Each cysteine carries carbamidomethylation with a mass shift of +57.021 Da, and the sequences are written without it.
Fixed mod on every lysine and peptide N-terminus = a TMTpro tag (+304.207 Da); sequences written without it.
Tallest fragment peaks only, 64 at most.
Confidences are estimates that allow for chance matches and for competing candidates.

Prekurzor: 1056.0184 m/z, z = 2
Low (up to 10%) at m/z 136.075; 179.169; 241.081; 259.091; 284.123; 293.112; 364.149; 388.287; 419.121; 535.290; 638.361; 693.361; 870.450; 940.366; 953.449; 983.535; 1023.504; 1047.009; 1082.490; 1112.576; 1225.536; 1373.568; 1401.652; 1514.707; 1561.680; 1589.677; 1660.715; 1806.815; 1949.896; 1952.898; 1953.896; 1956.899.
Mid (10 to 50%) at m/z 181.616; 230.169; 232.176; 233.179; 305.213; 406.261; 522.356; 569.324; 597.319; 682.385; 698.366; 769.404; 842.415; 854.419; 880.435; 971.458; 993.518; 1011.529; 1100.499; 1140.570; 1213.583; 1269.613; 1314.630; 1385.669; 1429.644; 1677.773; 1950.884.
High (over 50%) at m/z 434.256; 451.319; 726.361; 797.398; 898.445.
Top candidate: EYEATLEECCAK
Confidence: 99%
Modifications: only the fixed ones
Chemical formula: C77[13C]14H145N17[15N]4O31S2
Error: +0.7 ppm
Explained intensity: 83%
Bond coverage: 11 of 11
Organism: Bos taurus
Observed mass: 2110.022 Da
Ions assigned: 434.256 is b1+, 726.361 is b3+, 451.319 is y1+, 898.445 is b5+, 797.398 is b4+, 1140.570 is b7+, 842.415 is y4+, 597.319 is b2+, 1100.499 is y6+, 971.458 is y5+, 522.356 is y2+, 305.213 is whole tag, 682.385 is y3+, 1269.613 is b8+, 1011.529 is b6+, 880.435 is b5-H2O+, 1213.583 is y7+, 406.261 is a1+, 1314.630 is y8+, 698.366 is a3+, 1385.669 is y9+, 993.518 is b6-H2O+, 569.324 is a2+, 1677.773 is y11+, 1429.644 is b9+, 769.404 is a4+, 870.450 is a5+, 1047.009 is precursor-H2O++, 983.535 is a6+, 1082.490 is y6-H2O+, 293.112 is int YE, 953.449 is y5-H2O+, 1112.576 is a7+, 1514.707 is y10+, 241.081 is int EE-H2O, 1589.677 is b10+, 1401.652 is a9+, 364.149 is int YEA, 1660.715 is b11+, 1561.680 is a10+, 136.075 is immonium Y, 419.121 is int EEC, 259.091 is int EE

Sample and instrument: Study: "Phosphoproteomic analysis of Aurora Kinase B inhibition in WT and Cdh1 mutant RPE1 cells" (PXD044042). Material from Homo sapiens was analysed. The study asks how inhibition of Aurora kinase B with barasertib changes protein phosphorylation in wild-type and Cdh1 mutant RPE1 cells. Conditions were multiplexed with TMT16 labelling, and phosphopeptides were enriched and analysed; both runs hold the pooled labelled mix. Recorded for this sample: strain: RPE1; material: cells; tmt mix: wild type and Cdh1 mutant, barasertib and untreated. The protease used was trypsin. Acquisition details: instrument Orbitrap Eclipse, fragmentation HCD.